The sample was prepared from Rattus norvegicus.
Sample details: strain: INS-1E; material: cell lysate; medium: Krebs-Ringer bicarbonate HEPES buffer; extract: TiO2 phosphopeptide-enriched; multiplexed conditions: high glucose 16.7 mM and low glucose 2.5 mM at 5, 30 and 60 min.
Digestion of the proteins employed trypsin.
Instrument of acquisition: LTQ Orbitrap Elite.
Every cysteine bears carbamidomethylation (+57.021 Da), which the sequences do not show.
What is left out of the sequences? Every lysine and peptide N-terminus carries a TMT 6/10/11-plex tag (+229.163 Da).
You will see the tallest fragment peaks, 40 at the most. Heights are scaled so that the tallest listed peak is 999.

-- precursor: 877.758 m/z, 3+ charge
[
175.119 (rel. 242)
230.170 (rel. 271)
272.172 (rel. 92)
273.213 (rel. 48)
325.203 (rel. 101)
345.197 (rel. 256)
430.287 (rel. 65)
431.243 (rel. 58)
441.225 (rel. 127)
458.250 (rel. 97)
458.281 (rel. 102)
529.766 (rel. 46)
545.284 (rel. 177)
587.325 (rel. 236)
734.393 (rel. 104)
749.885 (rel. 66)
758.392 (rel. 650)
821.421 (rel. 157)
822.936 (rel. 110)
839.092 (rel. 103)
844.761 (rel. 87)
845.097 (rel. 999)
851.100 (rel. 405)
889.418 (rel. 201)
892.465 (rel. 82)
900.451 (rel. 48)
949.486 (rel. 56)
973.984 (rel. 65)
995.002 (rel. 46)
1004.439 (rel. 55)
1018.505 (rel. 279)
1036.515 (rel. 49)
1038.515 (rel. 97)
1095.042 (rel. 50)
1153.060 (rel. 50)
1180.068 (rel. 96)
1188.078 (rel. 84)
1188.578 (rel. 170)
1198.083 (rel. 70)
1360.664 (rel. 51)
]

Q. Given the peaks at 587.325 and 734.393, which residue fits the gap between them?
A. The peaks are 147.068 apart, matching phenylalanine (F) with residue mass 147.068.

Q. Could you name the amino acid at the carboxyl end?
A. Arginine, i.e. R.

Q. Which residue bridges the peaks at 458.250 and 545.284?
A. The match is serine (S): gap 87.034, residue mass 87.032.

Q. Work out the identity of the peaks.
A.
| m/z | ion |
|---|---|
| 845.097 | p-98(3+) |
| 758.392 | y11(2+) |
| 1018.505 | b8-98 |
| 230.170 | tag ion |
| 345.197 | b1 |
| 175.119 | y1 |
| 587.325 | b3 |
| 889.418 | y7 |
| 545.284 | y4 |
| 821.421 | b5 |
| 441.225 | y3-17 |
| 822.936 | b12-98(2+) |
| 734.393 | b4 |
| 458.281 | b2 |
| 1038.515 | b16-98(2+) |
| 458.250 | y3 |
| 892.465 | b6 |
| 749.885 | y11-17(2+) |
| 430.287 | a2 |
| 973.984 | y16-98(2+) |
| 949.486 | b7 |
| 1004.439 | y8 |
| 1095.042 | y18-98(2+) |
| 900.451 | y15-98(2+) |
| 995.002 | b15-98(2+) |

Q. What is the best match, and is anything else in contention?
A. {"DLEFSAGS(ph)PGKDTNESPWR": "firm, 99%"}

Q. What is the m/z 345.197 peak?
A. The peak at m/z 345.197 belongs to b1, i.e. the first residue (D), charge 1+.

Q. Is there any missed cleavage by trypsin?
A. 1; cleavage was missed after K11.

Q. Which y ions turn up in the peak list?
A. y1, y3, y4, y7, y8 and y11.

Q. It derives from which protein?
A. Nuclear receptor (B3F210), residues 203 to 221 (not unique: other genes encoding it, 1).